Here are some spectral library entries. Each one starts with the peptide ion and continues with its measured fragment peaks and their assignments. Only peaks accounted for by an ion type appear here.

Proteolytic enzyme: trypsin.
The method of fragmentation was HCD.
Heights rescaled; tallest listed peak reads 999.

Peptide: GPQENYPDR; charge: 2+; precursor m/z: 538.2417
84.045: 377 <Imm-E-H2O> / 101.071: 696 <Imm-Q> /
102.055: 109 <Imm-E> / 127.087: 758 <a2> /
136.075: 392 <Imm-Y> / 155.082: 307 <b2> /
175.119: 999 <y1> / 370.170: 150 <y3-NH3> /
387.199: 395 <y3> / 550.262: 91 <y4> /
664.304: 330 <y5> / 793.345: 501 <y6> /
904.381: 120 <y7-NH3> / 921.398: 150 <y7>
Chance of being right: 99%